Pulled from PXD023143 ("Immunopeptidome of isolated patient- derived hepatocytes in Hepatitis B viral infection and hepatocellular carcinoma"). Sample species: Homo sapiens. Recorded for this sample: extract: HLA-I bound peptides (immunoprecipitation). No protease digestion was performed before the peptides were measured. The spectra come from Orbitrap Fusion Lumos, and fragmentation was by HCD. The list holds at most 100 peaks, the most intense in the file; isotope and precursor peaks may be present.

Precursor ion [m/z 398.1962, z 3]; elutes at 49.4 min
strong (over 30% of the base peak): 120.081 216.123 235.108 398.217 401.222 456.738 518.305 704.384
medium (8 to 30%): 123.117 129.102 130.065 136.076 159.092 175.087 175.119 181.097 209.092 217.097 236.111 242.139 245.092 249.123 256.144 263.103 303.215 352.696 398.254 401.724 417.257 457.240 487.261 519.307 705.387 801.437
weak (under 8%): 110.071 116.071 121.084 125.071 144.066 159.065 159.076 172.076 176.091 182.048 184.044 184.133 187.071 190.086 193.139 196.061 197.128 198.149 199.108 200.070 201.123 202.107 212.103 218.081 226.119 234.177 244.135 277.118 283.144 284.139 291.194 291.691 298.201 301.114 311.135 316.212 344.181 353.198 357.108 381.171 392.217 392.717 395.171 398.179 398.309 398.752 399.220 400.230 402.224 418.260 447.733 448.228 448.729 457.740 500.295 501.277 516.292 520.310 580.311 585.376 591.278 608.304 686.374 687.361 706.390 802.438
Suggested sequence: DFEPWTNKR
Match confidence: 99%
Modified residues: none; Theoretical neutral mass: 1191.5673 Da; Explained intensity: 58%; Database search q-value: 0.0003; From protein: VPS35 endosomal protein-sorting factor-like (VPS35L, Q7Z3J2); Position in protein: 113-121; Residues the ladder does not order: D1-F2
Assignments: 235.108 = a2 | 518.305 = y4 | 704.384 = y5 | 401.222 = y6²⁺ | 456.738 = y7-H2O²⁺ | 120.081 = immonium F | 159.092 = immonium W | 175.119 = y1 | 705.387 = y5 isotope | 417.257 = y3 | 401.724 = y6²⁺ isotope | 457.240 = y7-H2O²⁺ isotope | 352.696 = y5²⁺ | 256.144 = internal-PW-CO | 519.307 = y4 isotope | 236.111 = a2 isotope | 245.092 = b2-H2O | 801.437 = y6 | 249.123 = internal-FE-CO | 263.103 = b2 | 303.215 = y2 | 284.139 = internal-PW | 501.277 = y4-NH3 | 344.181 = y5-NH3²⁺ | 392.217 = y6-H2O²⁺ | 392.717 = y6-H2O²⁺ isotope | 687.361 = y5-NH3 | 457.740 = y7-H2O²⁺ 2nd isotope | 802.438 = y6 isotope | 706.390 = y5 2nd isotope | 686.374 = y5-H2O | 400.230 = y3-NH3 | 353.198 = y5²⁺ isotope | 121.084 = immonium F isotope | 500.295 = y4-H2O | 402.224 = y6²⁺ 2nd isotope | 418.260 = y3 isotope | 520.310 = y4 2nd isotope | 277.118 = internal-FE